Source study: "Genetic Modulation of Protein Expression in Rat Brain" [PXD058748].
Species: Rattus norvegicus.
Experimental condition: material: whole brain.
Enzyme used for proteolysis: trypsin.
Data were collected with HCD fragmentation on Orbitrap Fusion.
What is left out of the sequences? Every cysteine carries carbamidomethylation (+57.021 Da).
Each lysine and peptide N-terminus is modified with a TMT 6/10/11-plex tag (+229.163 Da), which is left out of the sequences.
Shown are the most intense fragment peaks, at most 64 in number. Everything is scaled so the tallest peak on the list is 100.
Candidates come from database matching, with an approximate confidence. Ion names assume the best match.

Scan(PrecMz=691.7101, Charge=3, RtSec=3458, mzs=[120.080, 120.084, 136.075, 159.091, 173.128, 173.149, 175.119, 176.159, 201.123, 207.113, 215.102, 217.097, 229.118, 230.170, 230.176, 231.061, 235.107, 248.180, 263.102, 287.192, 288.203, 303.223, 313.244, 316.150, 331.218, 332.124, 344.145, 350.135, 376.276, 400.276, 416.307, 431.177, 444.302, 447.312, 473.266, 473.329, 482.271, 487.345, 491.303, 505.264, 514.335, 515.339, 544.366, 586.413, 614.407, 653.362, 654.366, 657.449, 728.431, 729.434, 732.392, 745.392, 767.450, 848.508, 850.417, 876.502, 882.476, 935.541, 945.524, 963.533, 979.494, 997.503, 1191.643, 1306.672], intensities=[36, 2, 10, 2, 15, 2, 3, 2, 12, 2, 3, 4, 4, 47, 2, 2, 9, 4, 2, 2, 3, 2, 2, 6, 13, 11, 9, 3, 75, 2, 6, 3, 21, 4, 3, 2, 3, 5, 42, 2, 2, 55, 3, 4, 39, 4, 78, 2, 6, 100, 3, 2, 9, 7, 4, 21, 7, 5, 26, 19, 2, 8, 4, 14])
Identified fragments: 376.28 -> y1 +K, 491.30 -> y2 +D, 654.37 -> y3 +Y, 767.45 -> y4 +I, 882.48 -> y5 +D, 997.50 -> y6 +D, 331.22 -> b1 +T, 444.30 -> b2 +I, 515.34 -> b3 +A, 614.41 -> b4 +V, 729.43 -> b5 +D, 876.50 -> b6 +F, 963.53 -> b7 +S, 1191.64 -> b9 +LD, 1306.67 -> b10 +D, 979.49 -> y6-H2O, 945.52 -> b7-H2O, 303.22 -> a1, 416.31 -> a2, 487.35 -> a3, 586.41 -> a4, 848.51 -> a6, 935.54 -> a7, 173.13 -> SL-CO internal, 201.12 -> SL internal, 207.11 -> FS-CO internal, 215.10 -> VD internal, 217.10 -> FS-H2O internal, 229.12 -> LD internal, 231.06 -> DD internal, 235.11 -> FS internal, 263.10 -> DF internal, 316.15 -> SLD internal, 332.12 -> DFS-H2O internal, 344.15 -> LDD internal, 350.14 -> DFS internal, 431.18 -> SLDD internal, 120.08 -> imm. F, 136.08 -> imm. Y, 230.17 -> whole tag
First choice: TIAVDFSLDDIYDK
Confidence in the match: almost certain, 99%
Modified residues: only the fixed ones
Elemental formula: C89[13C]8H151N17[15N]2O30
Calculated mass: 2072.1083 Da
Cleavages seen: 13 of 13
Measured neutral mass: 2072.108 Da
Order not fixed by the main ion series: none